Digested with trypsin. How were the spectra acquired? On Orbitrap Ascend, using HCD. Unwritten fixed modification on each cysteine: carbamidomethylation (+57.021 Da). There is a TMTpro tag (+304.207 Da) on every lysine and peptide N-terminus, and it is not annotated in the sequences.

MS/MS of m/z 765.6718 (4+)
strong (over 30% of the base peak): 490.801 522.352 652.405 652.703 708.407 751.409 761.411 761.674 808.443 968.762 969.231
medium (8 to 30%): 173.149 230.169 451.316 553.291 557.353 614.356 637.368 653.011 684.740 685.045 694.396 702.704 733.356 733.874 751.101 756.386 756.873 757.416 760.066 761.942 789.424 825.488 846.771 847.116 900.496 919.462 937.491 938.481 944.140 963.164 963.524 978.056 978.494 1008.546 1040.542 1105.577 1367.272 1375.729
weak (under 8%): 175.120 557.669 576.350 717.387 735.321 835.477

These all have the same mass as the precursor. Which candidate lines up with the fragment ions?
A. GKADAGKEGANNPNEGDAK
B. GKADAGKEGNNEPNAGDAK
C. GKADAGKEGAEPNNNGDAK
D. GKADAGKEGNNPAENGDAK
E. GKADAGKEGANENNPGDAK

D
Compare the matched b and y ions: 11 for A, 13 for B, 10 for C, 18 for D and 9 for E.

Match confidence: 0.99
Marked peaks: y(1) 451.316, y(2) 522.352, y(3) 637.368, y(4) 694.396, y(5) 808.443, y(6) 937.491, y(7) 1008.546, y(8) 1105.577, y(8)(2+) 553.291, y(15)(2+) 1040.542, b(4)(2+) 490.801, b(9)(3+) 576.350, b(10)(3+) 614.356, b(11)(2+) 978.056, b(12)(3+) 684.740, b(13)(3+) 708.407, b(14)(3+) 751.409, b(15)(3+) 789.424, b(17)(3+) 846.771, y(6)-H2O 919.462, prec-NH3(4+) 761.411